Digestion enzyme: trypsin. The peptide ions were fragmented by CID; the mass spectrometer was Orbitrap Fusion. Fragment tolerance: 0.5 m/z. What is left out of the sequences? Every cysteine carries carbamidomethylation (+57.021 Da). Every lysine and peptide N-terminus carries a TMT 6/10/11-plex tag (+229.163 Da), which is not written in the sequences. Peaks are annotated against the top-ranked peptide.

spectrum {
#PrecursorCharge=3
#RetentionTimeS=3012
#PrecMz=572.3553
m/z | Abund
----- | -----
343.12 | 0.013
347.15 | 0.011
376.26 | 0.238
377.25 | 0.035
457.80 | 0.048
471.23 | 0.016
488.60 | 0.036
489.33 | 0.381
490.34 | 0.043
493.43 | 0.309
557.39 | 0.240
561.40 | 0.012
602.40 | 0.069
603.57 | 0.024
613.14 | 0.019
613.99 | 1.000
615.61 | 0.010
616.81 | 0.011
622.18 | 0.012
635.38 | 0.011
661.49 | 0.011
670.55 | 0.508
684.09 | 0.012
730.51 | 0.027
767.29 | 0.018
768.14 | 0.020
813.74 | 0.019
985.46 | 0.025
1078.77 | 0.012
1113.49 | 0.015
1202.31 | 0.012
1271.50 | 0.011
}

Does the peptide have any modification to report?
Nope.

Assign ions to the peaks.
376.26 → y1
489.33 → y2
602.40 → y3
730.51 → y4
457.80 → b6 2+
985.46 → b7
493.43 → b7 2+
557.39 → b8 2+
613.99 → b9 2+
670.55 → b10 2+
377.25 → y1 M+1
490.34 → y2 M+1
603.57 → y3 M+1

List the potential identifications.
1) LPPTEFAQLIK [almost certain]

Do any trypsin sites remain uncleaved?
It has none.